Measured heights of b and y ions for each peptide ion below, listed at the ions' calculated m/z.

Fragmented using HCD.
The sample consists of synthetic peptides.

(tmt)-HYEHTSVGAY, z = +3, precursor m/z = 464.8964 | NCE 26
182.081 = 52% = y1, 253.118 = 5% = y2, 367.229 = 1% = b1, 398.701 = 8% = b4^2, 449.224 = 16% = b5^2
492.740 = 24% = b6^2, 542.275 = 8% = b7^2, 570.785 = 100% = b8^2, 597.288 = 7% = y6, 606.304 = 32% = b9^2
659.335 = 7% = b3, 796.394 = 6% = b4, 897.442 = 1% = b5

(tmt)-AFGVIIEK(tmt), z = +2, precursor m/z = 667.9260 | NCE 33
301.207 = 100% = b1, 376.276 = 90% = y1, 448.276 = 61% = b2, 505.318 = 86% = y2, 604.366 = 85% = b4
618.402 = 81% = y3, 717.450 = 62% = b5, 731.486 = 72% = y4, 830.555 = 52% = y5, 887.576 = 56% = y6
959.576 = 33% = b7, 1034.645 = 52% = y7

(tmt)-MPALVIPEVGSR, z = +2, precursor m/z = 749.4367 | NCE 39
175.119 = 15% = y1, 262.151 = 1% = y2, 319.172 = 4% = y3, 361.211 = 100% = b1, 418.241 = 32% = y4
458.263 = 4% = b2, 529.301 = 13% = b3, 547.283 = 1% = y5, 642.385 = 22% = b4, 644.336 = 30% = y6
741.453 = 30% = b5, 757.420 = 13% = y7, 854.537 = 17% = b6, 856.489 = 11% = y8, 969.573 = 6% = y9
1040.610 = 6% = y10, 1080.632 = 3% = b8, 1137.663 = 89% = y11, 1323.754 = 2% = b11

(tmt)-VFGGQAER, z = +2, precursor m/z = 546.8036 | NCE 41
175.119 = 100% = y1, 304.162 = 4% = y2, 329.239 = 26% = b1, 375.199 = 3% = y3, 476.307 = 11% = b2
503.257 = 2% = y4, 533.328 = 15% = b3, 560.279 = 2% = y5, 590.350 = 24% = b4, 617.300 = 13% = y6
718.409 = 32% = b5, 764.369 = 34% = y7, 789.446 = 11% = b6

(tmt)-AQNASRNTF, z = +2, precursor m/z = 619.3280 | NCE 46
166.086 = 15% = y1, 267.134 = 8% = y2, 301.207 = 51% = b1, 429.266 = 57% = b2, 536.788 = 3% = b8^2
537.278 = 7% = y4, 543.309 = 100% = b3, 614.346 = 50% = b4, 624.310 = 6% = y5, 695.347 = 11% = y6
701.378 = 32% = b5, 809.390 = 9% = y7, 857.479 = 2% = b6, 937.449 = 13% = y8

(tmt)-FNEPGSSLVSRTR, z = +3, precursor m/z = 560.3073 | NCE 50
175.119 = 55% = y1, 216.638 = 1% = y3^2, 260.154 = 3% = y4^2, 276.167 = 21% = y2, 309.688 = 2% = y5^2
366.230 = 3% = y6^2, 377.239 = 70% = b1, 409.746 = 2% = y7^2, 432.268 = 3% = y3, 453.262 = 2% = y8^2
481.773 = 2% = y9^2, 491.282 = 100% = b2, 519.300 = 6% = y4, 530.299 = 13% = y10^2, 618.368 = 6% = y5
620.324 = 73% = b3, 717.377 = 4% = b4, 731.452 = 2% = y6, 774.398 = 9% = b5, 861.430 = 4% = b6
905.516 = 1% = y8, 948.462 = 3% = b7, 962.538 = 2% = y9, 1059.591 = 1% = y10

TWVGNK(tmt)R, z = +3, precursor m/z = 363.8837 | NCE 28
175.119 = 7% = y1, 288.134 = 7% = b2, 323.714 = 1% = y3^2, 352.224 = 23% = y4^2, 401.758 = 100% = y5^2
494.798 = 24% = y6^2

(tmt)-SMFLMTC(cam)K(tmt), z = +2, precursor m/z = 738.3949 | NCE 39
317.202 = 78% = b1, 376.276 = 47% = y1, 448.243 = 79% = b2, 536.306 = 48% = y2, 595.311 = 100% = b3
637.354 = 61% = y3, 708.395 = 77% = b4, 768.395 = 54% = y4, 839.436 = 37% = b5, 881.479 = 27% = y5
940.483 = 16% = b6, 1028.547 = 20% = y6, 1100.514 = 4% = b7, 1159.588 = 12% = y7

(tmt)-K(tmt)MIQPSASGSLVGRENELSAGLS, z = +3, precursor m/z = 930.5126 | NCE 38
106.050 = 2% = y1, 219.134 = 7% = y2, 294.218 = 11% = b1^2, 359.738 = 39% = b2^2, 416.280 = 65% = b3^2
480.309 = 100% = b4^2, 528.836 = 6% = b5^2, 572.352 = 31% = b6^2, 587.428 = 27% = b1, 607.870 = 16% = b7^2
651.386 = 13% = b8^2, 679.897 = 9% = b9^2, 718.469 = 21% = b2, 723.413 = 17% = b10^2, 779.955 = 10% = b11^2
829.489 = 12% = b12^2, 831.553 = 22% = b3, 959.611 = 28% = b4, 1122.115 = 17% = b17^2, 1132.559 = 7% = y11
1143.696 = 3% = b6, 1178.657 = 5% = b18^2, 1214.733 = 3% = b7, 1222.173 = 7% = b19^2, 1231.628 = 6% = y12
1257.691 = 8% = b20^2, 1286.202 = 16% = b21^2, 1488.765 = 4% = y15, 1575.797 = 3% = y16, 1646.834 = 3% = y17
1830.919 = 4% = y19

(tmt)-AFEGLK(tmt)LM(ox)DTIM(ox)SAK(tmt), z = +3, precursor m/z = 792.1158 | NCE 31
301.207 = 40% = b1, 376.276 = 50% = y1, 447.313 = 30% = y2, 448.276 = 10% = b2, 534.345 = 40% = y3
552.845 = 40% = b6^2, 577.318 = 30% = b3, 609.387 = 40% = b7^2, 681.380 = 30% = y4, 682.904 = 20% = b8^2
740.418 = 100% = b9^2, 747.424 = 30% = b5, 790.942 = 20% = b10^2, 794.464 = 10% = y5, 847.484 = 20% = b11^2
895.512 = 20% = y6